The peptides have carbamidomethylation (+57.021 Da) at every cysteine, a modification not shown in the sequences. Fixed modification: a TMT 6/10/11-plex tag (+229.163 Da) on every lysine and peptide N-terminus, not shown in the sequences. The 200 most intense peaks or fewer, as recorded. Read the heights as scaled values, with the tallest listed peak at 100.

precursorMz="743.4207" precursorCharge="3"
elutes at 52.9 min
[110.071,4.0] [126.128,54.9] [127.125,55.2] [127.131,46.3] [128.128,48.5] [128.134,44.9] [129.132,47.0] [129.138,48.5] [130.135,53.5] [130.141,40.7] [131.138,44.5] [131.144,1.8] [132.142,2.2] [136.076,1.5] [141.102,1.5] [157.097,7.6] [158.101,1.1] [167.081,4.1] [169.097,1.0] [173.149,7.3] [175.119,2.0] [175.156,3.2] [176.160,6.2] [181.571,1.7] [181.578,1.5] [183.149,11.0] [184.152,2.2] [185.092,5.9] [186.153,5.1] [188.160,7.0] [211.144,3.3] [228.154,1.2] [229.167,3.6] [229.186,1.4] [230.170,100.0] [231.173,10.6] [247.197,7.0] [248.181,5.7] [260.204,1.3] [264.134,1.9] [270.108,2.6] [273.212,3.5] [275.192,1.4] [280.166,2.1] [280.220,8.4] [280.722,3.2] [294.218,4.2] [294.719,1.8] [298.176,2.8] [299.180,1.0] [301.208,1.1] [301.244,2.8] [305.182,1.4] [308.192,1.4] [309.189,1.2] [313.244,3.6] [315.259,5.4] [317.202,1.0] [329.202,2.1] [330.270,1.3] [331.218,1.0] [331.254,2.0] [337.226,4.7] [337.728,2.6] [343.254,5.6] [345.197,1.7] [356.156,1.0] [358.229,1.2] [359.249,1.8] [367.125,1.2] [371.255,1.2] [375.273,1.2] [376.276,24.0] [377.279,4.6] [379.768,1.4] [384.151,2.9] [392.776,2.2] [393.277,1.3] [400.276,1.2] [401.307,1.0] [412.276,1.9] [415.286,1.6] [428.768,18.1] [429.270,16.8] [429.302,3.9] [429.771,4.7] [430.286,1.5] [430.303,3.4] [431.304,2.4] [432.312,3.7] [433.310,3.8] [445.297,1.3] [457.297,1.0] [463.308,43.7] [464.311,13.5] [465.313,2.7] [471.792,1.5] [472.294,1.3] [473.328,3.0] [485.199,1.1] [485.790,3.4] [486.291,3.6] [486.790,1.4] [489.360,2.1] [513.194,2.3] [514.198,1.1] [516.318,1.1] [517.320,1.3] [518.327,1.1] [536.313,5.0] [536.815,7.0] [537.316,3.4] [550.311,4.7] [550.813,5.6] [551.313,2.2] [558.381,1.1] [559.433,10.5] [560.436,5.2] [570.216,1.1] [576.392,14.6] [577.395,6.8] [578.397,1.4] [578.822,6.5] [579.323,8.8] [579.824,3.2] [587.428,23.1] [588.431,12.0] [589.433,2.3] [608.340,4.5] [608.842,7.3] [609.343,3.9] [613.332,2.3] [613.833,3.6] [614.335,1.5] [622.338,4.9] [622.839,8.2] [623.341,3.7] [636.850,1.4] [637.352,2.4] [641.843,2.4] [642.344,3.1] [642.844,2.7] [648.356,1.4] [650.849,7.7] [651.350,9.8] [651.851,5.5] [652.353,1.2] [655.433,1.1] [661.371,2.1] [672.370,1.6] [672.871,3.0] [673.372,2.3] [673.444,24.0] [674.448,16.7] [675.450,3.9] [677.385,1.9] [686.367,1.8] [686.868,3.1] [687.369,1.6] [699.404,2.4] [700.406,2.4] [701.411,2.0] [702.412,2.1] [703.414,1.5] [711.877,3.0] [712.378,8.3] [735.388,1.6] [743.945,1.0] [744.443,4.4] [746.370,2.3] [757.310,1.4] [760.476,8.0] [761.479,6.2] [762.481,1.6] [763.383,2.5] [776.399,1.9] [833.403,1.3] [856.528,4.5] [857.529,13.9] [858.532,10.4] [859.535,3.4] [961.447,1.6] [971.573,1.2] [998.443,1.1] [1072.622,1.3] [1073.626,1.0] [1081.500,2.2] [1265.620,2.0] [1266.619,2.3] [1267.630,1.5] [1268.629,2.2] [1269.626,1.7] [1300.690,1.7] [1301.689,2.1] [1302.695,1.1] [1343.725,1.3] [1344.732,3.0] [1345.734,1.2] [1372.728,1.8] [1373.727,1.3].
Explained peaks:
376.276 → y1+
463.308 → y2+
576.392 → y3+
673.444 → y4+
337.226 → y4++
760.476 → y5+
857.529 → y6+
1072.622 → y9+
536.815 → y9++
1372.728 → y12+
686.868 → y12++
587.428 → b1+
294.218 → b1++
371.255 → b3++
856.528 → b4+
428.768 → b4++
485.790 → b5++
550.311 → b6++
578.822 → b7++
622.338 → b8++
1300.690 → b9+
650.849 → b9++
686.367 → b10++
359.249 → y1-NH3+
445.297 → y2-H2O+
558.381 → y3-H2O+
655.433 → y4-H2O+
613.332 → b8-H2O++
641.843 → b9-H2O++
559.433 → a1+
141.102 → internal AP-CO
157.097 → internal PS-CO
167.081 → internal PS-H2O
169.097 → internal AP
183.149 → internal PL-CO
185.092 → internal PS
211.144 → internal PL
270.108 → internal PGN(deam)
280.166 → internal SPL-H2O
298.176 → internal SPL
384.151 → internal PGN(deam)N
513.194 → internal PGN(deam)NE
570.216 → internal PGN(deam)NEG
230.170 → tag ion
126.128 → tag reporter
127.125 → tag reporter
127.131 → tag reporter
128.128 → tag reporter
128.134 → tag reporter
129.132 → tag reporter
129.138 → tag reporter
130.135 → tag reporter
130.141 → tag reporter
131.138 → tag reporter
131.144 → tag reporter
132.142 → tag reporter M+1
158.101 → internal PS-CO M+1
184.152 → internal PL-CO M+1
231.173 → tag ion M+1
294.719 → b1++ M+1
299.180 → internal SPL M+1
337.728 → y4++ M+1
377.279 → y1+ M+1
429.270 → b4++ M+1
429.771 → b4++ M+2
464.311 → y2+ M+1
465.313 → y2+ M+2
486.291 → b5++ M+1
486.790 → b5++ M+2
514.198 → internal PGN(deam)NE M+1
537.316 → y9++ M+1
550.813 → b6++ M+1
551.313 → b6++ M+2
560.436 → a1+ M+1
577.395 → y3+ M+1
578.397 → y3+ M+2
579.323 → b7++ M+1
579.824 → b7++ M+2
588.431 → b1+ M+1
589.433 → b1+ M+2
642.344 → b9-H2O++ M+1
642.844 → b9-H2O++ M+2
651.350 → b9++ M+1
651.851 → b9++ M+2
652.353 → b9++ M+3
674.448 → y4+ M+1
675.450 → y4+ M+2
687.369 → y12++ M+1
761.479 → y5+ M+1
762.481 → y5+ M+2
858.532 → y6+ M+1
859.535 → y6+ M+2
1073.626 → y9+ M+1
1301.689 → b9+ M+1
1302.695 → b9+ M+2
1373.727 → y12+ M+1
Interpretation: KPGN(deam)NEGSGAPSPLSK (firm)
Modified residues: deamidation on N4
Elemental formula: C88[13C]12H165N22[15N]3O31
Monoisotopic mass: 2227.2417 Da
Bonds covered: 14 of 15
From protein: Clathrin coat assembly protein AP180 (Snap91, Q61548)
Position in protein: 289-304
Protein's organism: Mus musculus
Neutral mass: 2227.240 Da

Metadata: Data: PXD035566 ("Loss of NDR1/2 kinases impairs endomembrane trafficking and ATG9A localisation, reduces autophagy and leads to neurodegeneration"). Sample origin: Mus musculus. Recorded for this sample: strain: C57BL/6J background; material: hippocampus; time: postnatal day 20; extract: total proteome (phospho-enrichment flow-through), high-pH reversed-phase fraction; tmt mix: 5 control and 5 Ndr1/2 double knockout hippocampi; fraction: high-pH fraction 4. Digested with trypsin. Data were collected with HCD fragmentation on Orbitrap Eclipse.